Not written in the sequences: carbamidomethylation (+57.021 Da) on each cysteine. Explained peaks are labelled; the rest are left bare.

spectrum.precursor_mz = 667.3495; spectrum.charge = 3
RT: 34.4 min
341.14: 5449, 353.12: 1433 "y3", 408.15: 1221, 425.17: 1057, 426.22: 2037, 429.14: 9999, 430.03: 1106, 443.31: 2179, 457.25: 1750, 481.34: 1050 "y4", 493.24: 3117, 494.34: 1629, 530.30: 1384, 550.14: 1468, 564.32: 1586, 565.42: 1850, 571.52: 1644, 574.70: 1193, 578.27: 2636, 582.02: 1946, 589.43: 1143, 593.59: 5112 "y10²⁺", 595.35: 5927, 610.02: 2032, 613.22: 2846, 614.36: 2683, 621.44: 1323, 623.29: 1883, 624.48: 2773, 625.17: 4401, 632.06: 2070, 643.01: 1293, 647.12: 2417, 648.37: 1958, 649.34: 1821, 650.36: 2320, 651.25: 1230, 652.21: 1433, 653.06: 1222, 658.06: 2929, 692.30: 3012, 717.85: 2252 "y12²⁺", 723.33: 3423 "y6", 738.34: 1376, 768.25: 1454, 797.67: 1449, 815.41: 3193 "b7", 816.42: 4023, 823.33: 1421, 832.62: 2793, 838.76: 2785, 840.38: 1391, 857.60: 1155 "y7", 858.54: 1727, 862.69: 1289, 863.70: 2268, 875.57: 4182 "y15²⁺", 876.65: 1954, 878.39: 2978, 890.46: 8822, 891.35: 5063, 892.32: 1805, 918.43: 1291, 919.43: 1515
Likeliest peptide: YSESVK[Label:13C(6)]DAQEK[Label:13C(6)]LEQAEK[Label:13C(6)]
Match confidence: 0.99
Other contenders: nothing close
Modifications: a heavy SILAC label on K6, a heavy SILAC label on K11 and a heavy SILAC label on K17
Bond coverage: 7 of 16
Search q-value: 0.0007
Taxon: Mus musculus
Neutral mass: 1999.027 Da

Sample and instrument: Source species: Mus musculus. Sample details: treatment: pulsed SILAC heavy lysine diet. Proteins were proteolysed with trypsin. Fragmentation: CID. The fragment scans are low resolution (about ±0.5 m/z).